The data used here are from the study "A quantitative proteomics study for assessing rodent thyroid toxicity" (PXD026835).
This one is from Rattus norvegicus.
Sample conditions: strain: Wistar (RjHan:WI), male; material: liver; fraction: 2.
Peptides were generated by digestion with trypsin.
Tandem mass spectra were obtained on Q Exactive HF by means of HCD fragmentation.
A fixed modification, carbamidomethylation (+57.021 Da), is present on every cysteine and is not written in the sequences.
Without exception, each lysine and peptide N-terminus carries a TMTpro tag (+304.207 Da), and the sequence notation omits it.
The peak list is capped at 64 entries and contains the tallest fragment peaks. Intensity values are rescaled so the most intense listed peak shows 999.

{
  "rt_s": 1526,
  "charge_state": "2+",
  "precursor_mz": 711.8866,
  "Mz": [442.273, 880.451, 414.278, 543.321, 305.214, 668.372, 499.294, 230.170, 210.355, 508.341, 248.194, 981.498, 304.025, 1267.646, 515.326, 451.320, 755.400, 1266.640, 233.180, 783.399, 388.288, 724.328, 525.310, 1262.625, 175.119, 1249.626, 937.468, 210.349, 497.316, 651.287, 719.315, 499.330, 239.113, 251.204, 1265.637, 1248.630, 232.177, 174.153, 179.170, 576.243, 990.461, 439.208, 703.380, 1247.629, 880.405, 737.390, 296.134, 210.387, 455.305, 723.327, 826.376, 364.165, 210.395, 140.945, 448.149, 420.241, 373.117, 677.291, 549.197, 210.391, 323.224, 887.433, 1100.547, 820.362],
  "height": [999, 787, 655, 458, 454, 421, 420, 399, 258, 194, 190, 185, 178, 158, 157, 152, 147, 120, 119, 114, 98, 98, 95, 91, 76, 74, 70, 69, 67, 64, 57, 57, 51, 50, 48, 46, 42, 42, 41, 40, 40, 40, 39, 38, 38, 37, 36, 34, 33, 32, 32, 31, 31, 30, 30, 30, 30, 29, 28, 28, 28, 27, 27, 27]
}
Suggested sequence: HTPDCGK - 99%
Mods: only the fixed ones
Molecular formula: C48[13C]14H101N13[15N]4O18S
Error: +0.3 ppm
Intensity explained: 57%
Bonds covered: 6 of 6
Observed mass: 1421.759 Da
Stretches of unproven order: none
Marked peaks: tag ion (305.214); internal PDC (373.117); a1 (414.278); b1 (442.273); y1 (451.320); y2 (508.341); a2 (515.326); b2-H2O (525.310); b2 (543.321); y3 (668.372); b4-H2O (737.390); b4 (755.400); y4 (783.399); y5 (880.451); y6 (981.498)